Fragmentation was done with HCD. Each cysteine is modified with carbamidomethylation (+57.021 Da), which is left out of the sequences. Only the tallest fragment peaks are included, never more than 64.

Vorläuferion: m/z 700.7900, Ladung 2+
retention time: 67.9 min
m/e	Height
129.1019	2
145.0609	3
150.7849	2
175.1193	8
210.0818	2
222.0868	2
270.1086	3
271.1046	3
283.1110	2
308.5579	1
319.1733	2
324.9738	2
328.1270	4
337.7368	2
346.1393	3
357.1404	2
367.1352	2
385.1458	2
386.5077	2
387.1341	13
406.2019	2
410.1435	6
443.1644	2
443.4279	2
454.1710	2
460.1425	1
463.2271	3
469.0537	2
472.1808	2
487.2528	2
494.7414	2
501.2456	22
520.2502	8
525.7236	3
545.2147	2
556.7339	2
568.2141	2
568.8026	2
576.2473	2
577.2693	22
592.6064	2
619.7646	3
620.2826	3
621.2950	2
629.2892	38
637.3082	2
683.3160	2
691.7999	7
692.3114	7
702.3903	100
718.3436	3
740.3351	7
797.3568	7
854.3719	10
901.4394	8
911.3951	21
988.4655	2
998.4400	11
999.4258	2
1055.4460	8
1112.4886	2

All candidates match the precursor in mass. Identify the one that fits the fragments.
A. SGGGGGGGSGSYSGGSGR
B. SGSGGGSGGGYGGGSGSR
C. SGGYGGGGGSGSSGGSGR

B. b and y ions matched: 5 for A, 16 for B and 4 for C.

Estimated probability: 0.99
Explained peaks: 175.1193 is y1 | 319.1733 is y3 | 406.2019 is y4 | 463.2271 is y5 | 520.2502 is y6 | 577.2693 is y7 | 740.3351 is y8 | 797.3568 is y9 | 854.3719 is y10 | 911.3951 is y11 | 998.4400 is y12 | 1055.4460 is y13 | 1112.4886 is y14 | 556.7339 is y14²⁺ | 145.0609 is b2 | 346.1393 is b5 | 576.2473 is y15-H2O²⁺ | 619.7646 is y16-H2O²⁺ | 271.1046 is b4-H2O | 328.1270 is b5-H2O | 385.1458 is b6-H2O | 472.1808 is b7-H2O | 691.7999 is precursor-H2O²⁺